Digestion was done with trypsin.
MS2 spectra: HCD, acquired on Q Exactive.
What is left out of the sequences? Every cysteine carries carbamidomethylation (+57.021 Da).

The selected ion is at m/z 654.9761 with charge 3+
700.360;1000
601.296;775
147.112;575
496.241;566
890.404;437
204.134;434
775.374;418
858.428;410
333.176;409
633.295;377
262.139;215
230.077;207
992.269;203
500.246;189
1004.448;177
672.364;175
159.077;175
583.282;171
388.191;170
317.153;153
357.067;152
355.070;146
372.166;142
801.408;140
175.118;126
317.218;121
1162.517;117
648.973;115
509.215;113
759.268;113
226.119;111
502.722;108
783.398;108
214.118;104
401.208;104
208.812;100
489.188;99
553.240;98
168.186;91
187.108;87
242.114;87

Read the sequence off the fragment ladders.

Taking the precursor at m/z 654.9761 with its charge of 3+, we get a neutral mass of 1961.906 Da.

y ladder from the C-terminus, baseline water + proton = 19.018:
y1 147.112: +128.094 = K
y2 262.139: +115.027 = D
y3 333.176: +71.037 = A
y4 496.241: +163.065 = Y
y5 633.295: +137.054 = H
y7 775.374: +142.079 = a mass that would fit A + A
y8 890.404: +115.030 = D
y9 1004.448: +114.044 = N
y11 1162.517: +158.069 = a gap that could be A + S, or G + T
The last y ion falls 800.40 short of MH+, which corresponds to a stretch that the mass alone does not identify

b series, N-terminal residue first, counted from a proton (1.007):
b? 500.246: +499.239 = a stretch that the mass alone does not identify
b? 601.296: +101.050 = T
b? 700.360: +99.064 = V
b? 801.408: +101.048 = T
b? 858.428: +57.020 = G

Joining the ladders at b 858.428 and y 1004.448: 101.05 = T

Combined: <gap 499.239>TVTGTND<gap 142.079>HYADK. These steps give only the mass of each gap.

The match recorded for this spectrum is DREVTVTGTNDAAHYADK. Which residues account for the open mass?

499.239: DREV, 499.239 by calculation
142.079: AA, 142.074 by calculation
Whole peptide: calculated 1961.908 Da, measured 1961.906.

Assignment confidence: confident, 99%
Fragment ions:
m/z 147.112: y1
m/z 159.077: internal-TG
m/z 230.077: internal-ND
m/z 242.114: b4-NH3++
m/z 262.139: y2
m/z 317.153: y5++
m/z 333.176: y3
m/z 372.166: internal-AHY
m/z 388.191: y7++
m/z 401.208: b7++
m/z 496.241: y4
m/z 500.246: b4
m/z 502.722: y9++
m/z 553.240: y10++
m/z 583.282: b5-H2O
m/z 601.296: b5
m/z 633.295: y5
m/z 648.973: precursor-H2O+++
m/z 672.364: a6
m/z 700.360: b6
m/z 775.374: y7
m/z 783.398: b7-H2O
m/z 801.408: b7
m/z 858.428: b8
m/z 890.404: y8
m/z 1004.448: y9
m/z 1162.517: y11